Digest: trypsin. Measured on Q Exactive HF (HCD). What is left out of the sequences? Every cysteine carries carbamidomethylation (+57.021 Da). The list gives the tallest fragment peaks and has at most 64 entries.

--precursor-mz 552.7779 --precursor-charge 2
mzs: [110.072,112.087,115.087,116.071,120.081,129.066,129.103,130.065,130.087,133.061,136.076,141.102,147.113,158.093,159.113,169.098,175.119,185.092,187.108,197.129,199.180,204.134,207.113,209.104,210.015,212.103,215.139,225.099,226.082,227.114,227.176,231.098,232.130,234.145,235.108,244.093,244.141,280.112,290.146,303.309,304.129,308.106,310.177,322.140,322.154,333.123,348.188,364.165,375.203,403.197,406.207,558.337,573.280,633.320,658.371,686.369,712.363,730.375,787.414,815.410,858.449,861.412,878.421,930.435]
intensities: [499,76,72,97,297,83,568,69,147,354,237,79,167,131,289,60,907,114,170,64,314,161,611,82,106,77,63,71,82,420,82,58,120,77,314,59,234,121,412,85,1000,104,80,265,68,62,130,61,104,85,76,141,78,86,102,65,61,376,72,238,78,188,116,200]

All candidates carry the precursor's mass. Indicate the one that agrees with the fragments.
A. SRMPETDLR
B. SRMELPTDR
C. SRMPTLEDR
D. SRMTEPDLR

Candidate C, SRMPTLEDR.

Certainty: 99%
Fragment matches: 175.119 is y1 | 227.114 is b2-17 | 290.146 is y2 | 730.375 is y6 | 815.410 is b7 | 244.141 is b2 | 930.435 is b8 | 861.412 is y7 | 158.093 is y1-17 | 658.371 is a6 | 633.320 is y5 | 573.280 is b5 | 112.087 is imm. R-17 | 787.414 is a7 | 686.369 is b6 | 712.363 is y6-18